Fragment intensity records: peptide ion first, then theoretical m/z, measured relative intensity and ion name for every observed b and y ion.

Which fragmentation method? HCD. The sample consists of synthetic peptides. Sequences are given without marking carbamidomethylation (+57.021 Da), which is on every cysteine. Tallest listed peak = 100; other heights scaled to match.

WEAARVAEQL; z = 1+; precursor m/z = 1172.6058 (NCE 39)
316.13 100 b2
387.17 67 b3
458.20 16 b4
614.30 57 b5
857.48 39 y8
913.45 25 b8
1041.51 11 b9

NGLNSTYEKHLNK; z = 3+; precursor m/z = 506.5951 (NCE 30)
147.11 23 y1
172.07 24 b2
261.16 27 y2
285.16 16 b3
466.25 16 y7++
511.30 18 y4
516.78 16 y8++
560.29 37 y9++
617.31 100 y10++
639.39 10 y5
673.86 13 y11++
702.37 52 y12++
931.50 18 y7

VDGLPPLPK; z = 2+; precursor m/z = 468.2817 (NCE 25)
147.11 1 y1
215.10 22 b2
244.17 6 y2
272.12 29 b3
276.18 3 y5++
332.72 1 y6++
357.25 1 y3
361.23 1 y7++
385.21 6 b4
418.75 1 y8++
454.30 3 y4
482.26 1 b5
551.36 100 y5
579.31 1 b6
664.44 2 y6
692.40 1 b7
721.46 34 y7
789.45 1 b8
836.49 22 y8

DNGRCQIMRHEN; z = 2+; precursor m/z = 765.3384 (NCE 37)
133.06 11 y1
230.08 9 b2
399.16 30 y3
443.20 11 b4
555.26 11 y4
566.26 20 b9++
634.79 12 b10++
650.80 31 y10++
699.31 100 b11++
707.82 97 y11++
844.37 17 b7
1087.48 15 y8

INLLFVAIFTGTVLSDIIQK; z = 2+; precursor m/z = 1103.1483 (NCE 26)
147.11 8 y1
228.13 6 b2
275.17 21 y2
341.22 51 b3
388.26 28 y3
454.30 9 b4
501.34 8 y4
601.37 21 b5
700.44 26 b6
703.40 40 y6
771.48 62 b7
816.48 45 y7
884.56 57 b8
915.55 12 y8
1016.60 26 y9
1031.63 27 b9
1073.62 96 y10
1132.68 8 b10
1174.67 68 y11
1321.74 100 y12
1434.82 42 y13
1505.86 50 y14
1604.93 10 y15

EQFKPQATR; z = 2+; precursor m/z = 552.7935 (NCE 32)
175.12 9 y1
258.11 16 b2
276.17 18 y2
286.66 3 y5++
347.20 3 y3
350.71 5 y6++
405.18 2 b3
424.24 4 y7++
475.26 3 y4
488.27 2 y8++
572.32 100 y5
700.41 16 y6
847.48 24 y7

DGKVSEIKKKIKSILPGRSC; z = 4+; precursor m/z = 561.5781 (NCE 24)
179.05 28 y1
288.63 19 y5++
301.15 1 b3
345.17 3 y6++
400.22 1 b4
429.24 1 b8++
452.29 4 b12+++
462.95 1 y12+++
479.20 2 y4
493.29 1 b9++
505.64 1 y13+++
518.99 9 b14+++
543.34 7 y14+++
556.69 100 b15+++
576.26 52 y5
589.04 3 b16+++
615.36 3 y16+++
616.29 3 b6
629.87 1 y11++
648.39 7 y17+++
677.92 2 b12++
689.34 3 y6
691.09 1 y18+++
693.92 2 y12++
721.44 1 b13++
777.98 2 b14++
834.52 8 b15++
889.46 1 y8

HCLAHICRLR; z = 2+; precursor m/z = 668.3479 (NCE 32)
175.12 67 y1
288.20 18 y2
298.10 100 b2
411.18 23 b3
463.26 10 y7++
482.22 39 b4
519.80 23 y8++
599.82 65 y9++
604.33 12 y4
619.28 20 b5
732.36 19 b6
854.48 22 y6
925.51 15 y7
1038.60 18 y8
1048.49 12 b8
1161.58 8 b9

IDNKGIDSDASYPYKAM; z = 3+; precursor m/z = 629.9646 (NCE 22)
150.06 5 y1
221.10 4 y2
229.12 3 b2
305.16 30 y5++
343.16 1 b3
349.19 6 y3
378.70 1 b7++
386.69 14 y6++
422.21 1 b8++
430.20 1 y7++
465.72 1 y8++
479.73 12 b9++
512.25 3 y4
515.25 12 b10++
523.24 1 y9++
528.28 1 b5
558.76 11 b11++
609.31 100 y5
640.29 6 b12++
641.36 3 b6
756.39 26 b7
772.37 14 y6
773.37 7 y14++
830.39 2 y15++
834.40 2 b15++
843.42 1 b8
859.40 12 y7
869.92 11 b16++
887.90 3 y16++
930.44 2 y8
958.45 4 b9
1029.48 5 b10
1116.52 13 b11
1279.58 5 b12

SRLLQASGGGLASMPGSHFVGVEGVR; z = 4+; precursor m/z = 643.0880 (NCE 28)
175.12 4 y1
299.69 3 b5++
331.21 3 y3
335.21 4 b6++
378.72 2 b7++
407.23 2 b8++
414.22 6 y12+++
435.74 5 b9++
464.25 11 b10++
470.31 4 b4
500.27 2 y9++
520.80 11 b11++
556.31 5 b12++
572.30 3 y11++
586.30 5 y18+++
598.37 9 b5
599.83 3 b13++
605.31 3 y19+++
616.34 7 y6
620.83 100 y12++
669.40 12 b6
686.35 22 y13++
715.41 4 y7
729.86 52 y14++
765.38 74 y15++
813.46 7 b8
821.92 9 y16++
862.48 7 y8
870.48 5 b9
878.94 7 y18++
907.45 13 y19++
927.50 30 b10
950.97 3 y20++
986.49 4 y21++
1040.58 7 b11
1240.64 6 y12
1241.65 4 y25++

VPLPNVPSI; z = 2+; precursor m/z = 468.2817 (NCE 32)
132.10 59 y1
197.13 23 b2
219.13 22 y2
310.21 9 b3
316.19 47 y3
521.31 64 b5
620.38 100 b6
804.46 27 b8

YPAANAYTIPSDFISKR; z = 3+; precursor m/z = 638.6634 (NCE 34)
175.12 11 y1
261.12 5 b2
303.21 2 y2
325.70 2 y5++
332.16 3 b3
383.22 2 y6++
390.25 11 y3
403.20 3 b4
426.73 2 y7++
475.26 43 y8++
503.33 9 y4
517.24 4 b5
531.80 2 y9++
588.28 21 b6
650.40 25 y5
663.86 1 y11++
751.34 7 b7
756.40 1 y13++
765.43 16 y6
791.91 1 y14++
827.43 1 y15++
852.46 30 y7
875.96 1 y16++
949.51 100 y8
965.47 2 b9
1062.59 4 y9
1163.64 5 y10
1326.71 2 y11

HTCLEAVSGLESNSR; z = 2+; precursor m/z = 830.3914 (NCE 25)
239.11 90 b2
399.14 17 b3
463.23 21 y4
512.23 20 b4
592.27 8 y5
641.27 34 b5
712.31 23 b6
761.86 5 y14++
762.37 33 y7
811.38 44 b7
849.41 90 y8
898.41 15 b8
948.47 36 y9
1019.51 57 y10
1148.55 46 y11
1197.56 8 b11
1261.64 26 y12
1421.67 100 y13
1522.72 36 y14